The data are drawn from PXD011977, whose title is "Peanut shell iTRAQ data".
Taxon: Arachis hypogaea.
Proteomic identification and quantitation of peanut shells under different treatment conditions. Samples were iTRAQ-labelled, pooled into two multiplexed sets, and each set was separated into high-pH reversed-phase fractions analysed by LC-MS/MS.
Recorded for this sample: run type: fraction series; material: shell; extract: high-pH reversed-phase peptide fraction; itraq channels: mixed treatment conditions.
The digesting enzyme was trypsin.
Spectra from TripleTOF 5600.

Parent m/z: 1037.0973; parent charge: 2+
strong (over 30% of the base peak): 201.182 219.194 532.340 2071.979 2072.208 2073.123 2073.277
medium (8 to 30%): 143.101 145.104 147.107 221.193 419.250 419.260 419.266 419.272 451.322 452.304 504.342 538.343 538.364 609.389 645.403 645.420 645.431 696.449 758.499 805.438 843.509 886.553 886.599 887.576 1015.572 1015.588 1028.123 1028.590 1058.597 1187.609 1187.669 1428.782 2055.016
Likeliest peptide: (itraq8)-NLILQGDATFSASK(itraq8)
Reliability: 99%
Competing matches: -
PTMs: an iTRAQ 8-plex tag on the N-terminus and an iTRAQ 8-plex tag on K14
Chemical formula: C78[13C]14H153N23[15N]2O28
Precursor mass error: +3.5 ppm
Intensity explained: 26%
Cleavages seen: 9 of 13
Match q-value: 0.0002
Observed mass: 2072.180 Da
Labelled peaks: 451.32 y1, 538.34 y2, 609.39 y3, 1015.57 y7, 1187.61 y9, 1428.78 y11, 419.26 b1, 532.34 b2, 645.42 b3, 758.50 b4, 886.55 b5, 1058.60 b7, 504.34 a2, 1028.59 precursor-NH3^2+